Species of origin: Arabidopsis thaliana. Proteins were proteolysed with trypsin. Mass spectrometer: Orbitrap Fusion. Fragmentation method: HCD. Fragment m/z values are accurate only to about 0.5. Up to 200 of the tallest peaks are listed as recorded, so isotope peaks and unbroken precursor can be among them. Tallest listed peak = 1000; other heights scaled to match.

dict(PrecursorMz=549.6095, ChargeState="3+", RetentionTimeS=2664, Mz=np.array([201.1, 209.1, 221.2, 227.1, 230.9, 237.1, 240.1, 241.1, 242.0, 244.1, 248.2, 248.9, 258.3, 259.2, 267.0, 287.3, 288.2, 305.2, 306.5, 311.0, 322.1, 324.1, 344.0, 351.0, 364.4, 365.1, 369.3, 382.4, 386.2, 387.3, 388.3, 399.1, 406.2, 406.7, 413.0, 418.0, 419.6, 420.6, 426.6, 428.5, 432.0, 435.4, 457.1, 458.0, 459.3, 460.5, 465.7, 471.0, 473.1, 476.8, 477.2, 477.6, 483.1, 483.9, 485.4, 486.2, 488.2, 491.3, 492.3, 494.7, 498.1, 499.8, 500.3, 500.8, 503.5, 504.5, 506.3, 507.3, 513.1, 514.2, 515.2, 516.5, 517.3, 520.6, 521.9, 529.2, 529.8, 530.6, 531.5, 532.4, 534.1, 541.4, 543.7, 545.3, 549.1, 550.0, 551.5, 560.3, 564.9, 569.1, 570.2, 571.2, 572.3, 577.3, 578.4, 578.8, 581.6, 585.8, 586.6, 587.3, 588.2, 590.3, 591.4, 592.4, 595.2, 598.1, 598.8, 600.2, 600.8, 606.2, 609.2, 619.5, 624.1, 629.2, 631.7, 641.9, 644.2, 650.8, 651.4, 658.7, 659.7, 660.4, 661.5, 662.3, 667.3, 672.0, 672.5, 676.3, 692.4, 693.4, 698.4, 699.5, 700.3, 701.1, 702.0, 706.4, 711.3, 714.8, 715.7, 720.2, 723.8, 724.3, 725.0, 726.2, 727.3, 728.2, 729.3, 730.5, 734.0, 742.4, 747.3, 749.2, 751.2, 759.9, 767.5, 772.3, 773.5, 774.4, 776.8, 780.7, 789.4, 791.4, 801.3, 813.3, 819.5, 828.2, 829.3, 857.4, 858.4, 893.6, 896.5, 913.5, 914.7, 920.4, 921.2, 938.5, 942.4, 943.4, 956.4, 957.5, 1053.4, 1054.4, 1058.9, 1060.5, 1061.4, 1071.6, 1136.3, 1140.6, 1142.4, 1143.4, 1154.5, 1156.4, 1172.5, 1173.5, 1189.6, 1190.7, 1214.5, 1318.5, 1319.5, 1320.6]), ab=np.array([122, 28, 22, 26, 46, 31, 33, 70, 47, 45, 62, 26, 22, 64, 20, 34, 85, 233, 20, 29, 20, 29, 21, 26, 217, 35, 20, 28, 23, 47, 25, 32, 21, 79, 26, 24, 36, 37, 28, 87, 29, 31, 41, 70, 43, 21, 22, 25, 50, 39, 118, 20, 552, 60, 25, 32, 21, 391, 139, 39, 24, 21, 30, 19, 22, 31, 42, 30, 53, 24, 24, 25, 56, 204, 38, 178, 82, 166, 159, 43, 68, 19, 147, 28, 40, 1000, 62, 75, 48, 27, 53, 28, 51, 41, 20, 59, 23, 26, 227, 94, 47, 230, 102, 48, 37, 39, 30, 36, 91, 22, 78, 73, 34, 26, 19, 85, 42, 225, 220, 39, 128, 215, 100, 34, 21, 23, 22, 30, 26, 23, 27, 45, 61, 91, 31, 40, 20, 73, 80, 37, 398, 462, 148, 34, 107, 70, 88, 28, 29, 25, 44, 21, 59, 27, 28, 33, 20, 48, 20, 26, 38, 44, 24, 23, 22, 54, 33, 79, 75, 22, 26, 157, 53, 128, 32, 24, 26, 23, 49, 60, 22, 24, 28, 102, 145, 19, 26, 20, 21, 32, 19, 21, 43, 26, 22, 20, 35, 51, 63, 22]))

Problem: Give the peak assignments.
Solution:
- 248.2: y2
- 305.2: y3
- 491.3: y4
- 590.3: y5
- 727.3: y6
- 364.4: y6²⁺
- 913.5: y8
- 1060.5: y9
- 530.6: y9²⁺
- 1189.6: y10
- 1318.5: y11
- 724.3: y12²⁺
- 483.1: y12³⁺
- 201.1: b2
- 587.3: b5
- 791.4: b7
- 920.4: b8
- 529.2: b9²⁺
- 578.8: b10²⁺
- 700.3: b12²⁺
- 387.3: b7-H2O²⁺
- 543.7: precursor-H2O³⁺
- 492.3: y4 iso1
- 588.2: b5 iso1
- 591.4: y5 iso1
- 914.7: y8 iso1
- 921.2: b8 iso1
- 1190.7: y10 iso1

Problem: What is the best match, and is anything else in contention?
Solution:
1. SLKEEFGEHVWGTK 0.99

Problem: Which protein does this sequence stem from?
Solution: Chlorophyll(ide) b reductase NOL, chloroplastic (NOL, Q8LEU3), residues 122 to 135 (shared; other genes: 2).